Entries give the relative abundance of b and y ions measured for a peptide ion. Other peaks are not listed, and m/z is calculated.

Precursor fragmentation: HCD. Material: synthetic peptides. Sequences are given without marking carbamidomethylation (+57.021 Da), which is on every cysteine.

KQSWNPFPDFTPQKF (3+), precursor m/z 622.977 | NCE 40
m_z: 166.0863; rel: 25; annotation: y1
m_z: 257.1608; rel: 11; annotation: b2
m_z: 260.1499; rel: 2; annotation: y4++
m_z: 265.6397; rel: 4; annotation: b4++
m_z: 294.1812; rel: 47; annotation: y2
m_z: 322.6612; rel: 10; annotation: b5++
m_z: 344.1928; rel: 9; annotation: b3
m_z: 384.2080; rel: 2; annotation: y6++
m_z: 422.2398; rel: 3; annotation: y3
m_z: 490.2478; rel: 1; annotation: y8++
m_z: 519.2925; rel: 60; annotation: y4
m_z: 530.2722; rel: 8; annotation: b4
m_z: 620.3402; rel: 7; annotation: y5
m_z: 644.3151; rel: 100; annotation: b5
m_z: 741.3679; rel: 2; annotation: b6
m_z: 767.4086; rel: 5; annotation: y6
m_z: 882.4356; rel: 3; annotation: y7
m_z: 888.4363; rel: 3; annotation: b7
m_z: 979.4883; rel: 21; annotation: y8

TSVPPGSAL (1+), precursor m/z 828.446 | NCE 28
m_z: 288.1554; rel: 1; annotation: b3
m_z: 385.2082; rel: 1; annotation: b4
m_z: 444.2453; rel: 3; annotation: y5
m_z: 539.2824; rel: 1; annotation: b6
m_z: 541.2980; rel: 100; annotation: y6
m_z: 626.3144; rel: 2; annotation: b7
m_z: 640.3665; rel: 3; annotation: y7
m_z: 697.3515; rel: 2; annotation: b8

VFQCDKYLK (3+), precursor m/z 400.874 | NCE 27
m_z: 147.1128; rel: 33; annotation: y1
m_z: 247.1441; rel: 8; annotation: b2
m_z: 260.1969; rel: 10; annotation: y2
m_z: 413.7100; rel: 6; annotation: y6++
m_z: 423.2602; rel: 10; annotation: y3
m_z: 477.7393; rel: 21; annotation: y7++
m_z: 551.2735; rel: 100; annotation: y8++
m_z: 551.3552; rel: 10; annotation: y4
m_z: 650.2603; rel: 1; annotation: b5
m_z: 666.3821; rel: 11; annotation: y5
m_z: 826.4128; rel: 55; annotation: y6
m_z: 954.4713; rel: 4; annotation: y7

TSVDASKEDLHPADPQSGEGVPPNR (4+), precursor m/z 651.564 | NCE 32
m_z: 175.1190; rel: 5; annotation: y1
m_z: 189.0870; rel: 5; annotation: b2
m_z: 242.1373; rel: 25; annotation: y4++
m_z: 386.2146; rel: 9; annotation: y3
m_z: 403.1823; rel: 3; annotation: b4
m_z: 483.2674; rel: 100; annotation: y4
m_z: 582.3358; rel: 2; annotation: y5
m_z: 592.2831; rel: 2; annotation: b11++
m_z: 639.3573; rel: 15; annotation: y6
m_z: 676.3281; rel: 2; annotation: b13++
m_z: 733.8416; rel: 26; annotation: b14++
m_z: 768.3999; rel: 5; annotation: y7
m_z: 772.3644; rel: 2; annotation: b23+++
m_z: 779.3738; rel: 2; annotation: y15++
m_z: 782.3679; rel: 4; annotation: b15++
m_z: 825.4213; rel: 5; annotation: y8
m_z: 846.3972; rel: 13; annotation: b16++
m_z: 889.9132; rel: 3; annotation: b17++
m_z: 912.4534; rel: 5; annotation: y9
m_z: 918.4240; rel: 7; annotation: b18++
m_z: 933.4160; rel: 5; annotation: b9
m_z: 982.9453; rel: 3; annotation: b19++
m_z: 1011.4560; rel: 15; annotation: b20++
m_z: 1046.5000; rel: 2; annotation: b10
m_z: 1183.5590; rel: 6; annotation: b11
m_z: 1251.5964; rel: 2; annotation: y24++
m_z: 1466.6758; rel: 5; annotation: b14

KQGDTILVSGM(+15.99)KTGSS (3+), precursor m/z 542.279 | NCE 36
m_z: 106.0499; rel: 19; annotation: y1
m_z: 193.0819; rel: 6; annotation: y2
m_z: 250.1034; rel: 1; annotation: y3
m_z: 257.1608; rel: 4; annotation: b2
m_z: 265.6321; rel: 1; annotation: b5++
m_z: 313.6443; rel: 2; annotation: y6++
m_z: 314.1823; rel: 1; annotation: b3
m_z: 322.1741; rel: 3; annotation: b6++
m_z: 342.1551; rel: 5; annotation: y7++
m_z: 351.1510; rel: 2; annotation: y4
m_z: 378.7162; rel: 5; annotation: b7++
m_z: 385.6711; rel: 10; annotation: y8++
m_z: 428.2504; rel: 1; annotation: b8++
m_z: 429.2092; rel: 10; annotation: b4
m_z: 435.2053; rel: 5; annotation: y9++
m_z: 471.7664; rel: 2; annotation: b9++
m_z: 479.2460; rel: 21; annotation: y5
m_z: 500.2771; rel: 5; annotation: b10++
m_z: 530.2569; rel: 30; annotation: b5
m_z: 643.3409; rel: 100; annotation: b6
m_z: 683.3029; rel: 27; annotation: y7
m_z: 716.8768; rel: 1; annotation: b14++
m_z: 756.4250; rel: 66; annotation: b7
m_z: 770.3349; rel: 52; annotation: y8
m_z: 855.4935; rel: 7; annotation: b8
m_z: 869.4033; rel: 14; annotation: y9
m_z: 982.4874; rel: 1; annotation: y10

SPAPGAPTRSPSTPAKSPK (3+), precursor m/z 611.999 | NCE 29
m_z: 147.1128; rel: 1; annotation: y1
m_z: 185.0921; rel: 33; annotation: b2
m_z: 244.1656; rel: 8; annotation: y2
m_z: 256.1292; rel: 32; annotation: b3
m_z: 314.1949; rel: 2; annotation: y6++
m_z: 331.1976; rel: 6; annotation: y3
m_z: 353.1819; rel: 1; annotation: b4
m_z: 364.7187; rel: 1; annotation: y7++
m_z: 410.2034; rel: 1; annotation: b5
m_z: 418.2247; rel: 1; annotation: b9++
m_z: 456.7611; rel: 1; annotation: y9++
m_z: 459.2926; rel: 1; annotation: y4
m_z: 461.7407; rel: 1; annotation: b10++
m_z: 481.2405; rel: 2; annotation: b6
m_z: 510.2671; rel: 1; annotation: b11++
m_z: 553.7831; rel: 1; annotation: b12++
m_z: 578.3276; rel: 1; annotation: y11++
m_z: 604.3069; rel: 1; annotation: b13++
m_z: 627.3824; rel: 4; annotation: y6
m_z: 628.8515; rel: 1; annotation: y12++
m_z: 677.3779; rel: 19; annotation: y13++
m_z: 712.8964; rel: 3; annotation: y14++
m_z: 728.4301; rel: 1; annotation: y7
m_z: 741.4072; rel: 16; annotation: y15++
m_z: 752.3994; rel: 1; annotation: b16++
m_z: 789.9335; rel: 100; annotation: y16++
m_z: 795.9153; rel: 2; annotation: b17++
m_z: 815.4622; rel: 1; annotation: y8
m_z: 825.4521; rel: 25; annotation: y17++
m_z: 873.9785; rel: 1; annotation: y18++
m_z: 912.5149; rel: 1; annotation: y9
m_z: 999.5469; rel: 1; annotation: y10
m_z: 1207.6066; rel: 1; annotation: b13

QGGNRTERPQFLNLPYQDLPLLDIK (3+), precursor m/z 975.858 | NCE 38
m_z: 147.1128; rel: 18; annotation: y1
m_z: 260.1969; rel: 21; annotation: y2
m_z: 375.2238; rel: 9; annotation: y3
m_z: 488.3079; rel: 6; annotation: y4
m_z: 513.2528; rel: 2; annotation: b5
m_z: 614.3005; rel: 1; annotation: b6
m_z: 692.8577; rel: 2; annotation: b12++
m_z: 698.4447; rel: 9; annotation: y6
m_z: 743.3431; rel: 4; annotation: b7
m_z: 749.8791; rel: 20; annotation: b13++
m_z: 806.4211; rel: 34; annotation: b14++
m_z: 811.5287; rel: 3; annotation: y7
m_z: 854.9475; rel: 2; annotation: b15++
m_z: 899.4442; rel: 3; annotation: b8
m_z: 936.4792; rel: 11; annotation: b16++
m_z: 1000.5085; rel: 3; annotation: b17++
m_z: 1058.0220; rel: 100; annotation: b18++
m_z: 1114.5640; rel: 12; annotation: b19++
m_z: 1219.6324; rel: 3; annotation: b21++
m_z: 1276.1744; rel: 1; annotation: b22++
m_z: 1333.6879; rel: 10; annotation: b23++

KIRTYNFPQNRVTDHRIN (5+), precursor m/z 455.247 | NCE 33
m_z: 133.0608; rel: 32; annotation: y1
m_z: 242.1863; rel: 4; annotation: b2
m_z: 246.1448; rel: 4; annotation: y2
m_z: 270.1561; rel: 24; annotation: y4++
m_z: 327.6695; rel: 3; annotation: y5++
m_z: 331.7029; rel: 4; annotation: b5++
m_z: 375.5355; rel: 2; annotation: y9+++
m_z: 388.7243; rel: 11; annotation: b6++
m_z: 402.2459; rel: 30; annotation: y3
m_z: 418.2217; rel: 4; annotation: y10+++
m_z: 450.5726; rel: 75; annotation: y11+++
m_z: 462.2585; rel: 16; annotation: b7++
m_z: 499.5954; rel: 4; annotation: y12+++
m_z: 505.7781; rel: 5; annotation: y8++
m_z: 510.7849; rel: 5; annotation: b8++
m_z: 539.3049; rel: 74; annotation: y4
m_z: 562.7996; rel: 31; annotation: y9++
m_z: 624.3272; rel: 4; annotation: b15+++
m_z: 626.8289; rel: 48; annotation: y10++
m_z: 654.3318; rel: 11; annotation: y5
m_z: 675.3553; rel: 100; annotation: y11++
m_z: 676.3609; rel: 33; annotation: b16+++
m_z: 715.3751; rel: 7; annotation: y17+++
m_z: 748.8895; rel: 5; annotation: y12++
m_z: 755.3795; rel: 4; annotation: y6
m_z: 759.4204; rel: 32; annotation: b12++
m_z: 776.4413; rel: 4; annotation: b6

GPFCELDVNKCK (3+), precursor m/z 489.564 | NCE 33
m_z: 147.1128; rel: 100; annotation: y1
m_z: 155.0815; rel: 78; annotation: b2
m_z: 307.1435; rel: 33; annotation: y2
m_z: 324.6785; rel: 14; annotation: y5++
m_z: 435.2384; rel: 19; annotation: y3
m_z: 438.7340; rel: 8; annotation: y7++
m_z: 549.2814; rel: 48; annotation: y4
m_z: 583.2706; rel: 61; annotation: y9++
m_z: 648.3497; rel: 26; annotation: y5
m_z: 656.8049; rel: 51; annotation: y10++
m_z: 763.3767; rel: 38; annotation: y6
m_z: 876.4608; rel: 32; annotation: y7
m_z: 1005.5034; rel: 23; annotation: y8
m_z: 1165.5341; rel: 11; annotation: y9

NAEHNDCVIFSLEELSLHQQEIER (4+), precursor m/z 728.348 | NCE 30
m_z: 175.1190; rel: 39; annotation: y1
m_z: 304.1616; rel: 13; annotation: y2
m_z: 421.1483; rel: 10; annotation: b7++
m_z: 470.2358; rel: 26; annotation: y7++
m_z: 546.2882; rel: 11; annotation: y4
m_z: 570.2938; rel: 14; annotation: y9++
m_z: 626.8359; rel: 28; annotation: y10++
m_z: 674.3468; rel: 28; annotation: y5
m_z: 691.3572; rel: 40; annotation: y11++
m_z: 755.8784; rel: 81; annotation: y12++
m_z: 802.4053; rel: 33; annotation: y6
m_z: 812.4205; rel: 42; annotation: y13++
m_z: 841.2894; rel: 70; annotation: b7
m_z: 855.9365; rel: 77; annotation: y14++
m_z: 929.4707; rel: 68; annotation: y15++
m_z: 939.4643; rel: 69; annotation: y7
m_z: 940.3577; rel: 100; annotation: b8
m_z: 986.0128; rel: 31; annotation: y16++
m_z: 1052.5483; rel: 31; annotation: y8
m_z: 1053.4418; rel: 51; annotation: b9
m_z: 1139.5803; rel: 40; annotation: y9
m_z: 1252.6644; rel: 14; annotation: y10

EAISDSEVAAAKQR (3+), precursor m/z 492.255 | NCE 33
m_z: 175.1190; rel: 5; annotation: y1
m_z: 201.0870; rel: 16; annotation: b2
m_z: 216.1399; rel: 1; annotation: y3++
m_z: 251.6584; rel: 1; annotation: y4++
m_z: 287.1770; rel: 2; annotation: y5++
m_z: 303.1775; rel: 6; annotation: y2
m_z: 314.1711; rel: 1; annotation: b3
m_z: 322.6956; rel: 8; annotation: y6++
m_z: 372.2298; rel: 13; annotation: y7++
m_z: 431.2725; rel: 9; annotation: y3
m_z: 436.7511; rel: 6; annotation: y8++
m_z: 480.2671; rel: 36; annotation: y9++
m_z: 502.3096; rel: 20; annotation: y4
m_z: 516.2300; rel: 1; annotation: b5
m_z: 537.7805; rel: 27; annotation: y10++
m_z: 573.3467; rel: 34; annotation: y5
m_z: 581.2966; rel: 100; annotation: y11++
m_z: 586.7933; rel: 1; annotation: b12++
m_z: 637.8386; rel: 12; annotation: y12++
m_z: 644.3839; rel: 66; annotation: y6
m_z: 673.3572; rel: 1; annotation: y13++
m_z: 732.3046; rel: 1; annotation: b7
m_z: 743.4523; rel: 24; annotation: y7
m_z: 872.4948; rel: 5; annotation: y8
m_z: 959.5269; rel: 5; annotation: y9
m_z: 1074.5538; rel: 2; annotation: y10
m_z: 1161.5858; rel: 2; annotation: y11

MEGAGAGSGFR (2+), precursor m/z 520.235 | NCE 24
m_z: 175.1190; rel: 2; annotation: y1
m_z: 261.0904; rel: 48; annotation: b2
m_z: 318.1118; rel: 18; annotation: b3
m_z: 322.1874; rel: 1; annotation: y2
m_z: 326.1641; rel: 1; annotation: y7++
m_z: 361.6826; rel: 1; annotation: y8++
m_z: 379.2088; rel: 3; annotation: y3
m_z: 389.1489; rel: 11; annotation: b4
m_z: 390.1934; rel: 2; annotation: y9++
m_z: 446.1704; rel: 1; annotation: b5
m_z: 454.7147; rel: 5; annotation: y10++
m_z: 466.2408; rel: 3; annotation: y4
m_z: 517.2075; rel: 3; annotation: b6
m_z: 523.2623; rel: 28; annotation: y5
m_z: 574.2289; rel: 1; annotation: b7
m_z: 594.2994; rel: 11; annotation: y6
m_z: 651.3209; rel: 49; annotation: y7
m_z: 722.3580; rel: 10; annotation: y8
m_z: 779.3795; rel: 100; annotation: y9
m_z: 908.4221; rel: 19; annotation: y10

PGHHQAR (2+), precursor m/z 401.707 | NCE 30
m_z: 155.0815; rel: 7; annotation: b2
m_z: 175.1190; rel: 24; annotation: y1
m_z: 246.1561; rel: 10; annotation: y2
m_z: 256.1404; rel: 20; annotation: y4++
m_z: 292.1404; rel: 22; annotation: b3
m_z: 324.6699; rel: 90; annotation: y5++
m_z: 353.1806; rel: 39; annotation: y6++
m_z: 374.2146; rel: 36; annotation: y3
m_z: 429.1993; rel: 4; annotation: b4
m_z: 511.2736; rel: 100; annotation: y4
m_z: 648.3325; rel: 14; annotation: y5
m_z: 705.3539; rel: 28; annotation: y6